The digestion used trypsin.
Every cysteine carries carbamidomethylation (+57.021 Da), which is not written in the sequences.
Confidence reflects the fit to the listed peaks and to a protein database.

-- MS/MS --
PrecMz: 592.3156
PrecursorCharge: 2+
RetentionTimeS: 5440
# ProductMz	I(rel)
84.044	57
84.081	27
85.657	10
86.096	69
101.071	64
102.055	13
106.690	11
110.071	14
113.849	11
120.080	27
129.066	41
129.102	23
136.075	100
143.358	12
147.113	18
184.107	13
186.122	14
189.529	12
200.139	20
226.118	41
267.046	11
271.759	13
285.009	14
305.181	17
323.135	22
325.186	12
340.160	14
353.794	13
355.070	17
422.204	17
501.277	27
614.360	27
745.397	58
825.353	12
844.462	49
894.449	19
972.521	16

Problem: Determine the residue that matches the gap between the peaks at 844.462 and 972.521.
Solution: The spacing comes out at 128.059. That corresponds to glutamine (Q), residue mass 128.059.

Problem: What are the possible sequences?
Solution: NPQVMIATPGR 99%

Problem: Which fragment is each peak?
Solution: immonium L/I (86.096); immonium Q (101.071); y7 (745.397); immonium Q-NH3 (84.044); y8 (844.462); y6 (614.360); y5 (501.277); b3-NH3 (323.135); b4-NH3 (422.204); y9 (972.521); b3 (340.160); a2 (184.107); int(PQV) (325.186)

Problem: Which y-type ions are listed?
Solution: y5, y6, y7, y8 and y9.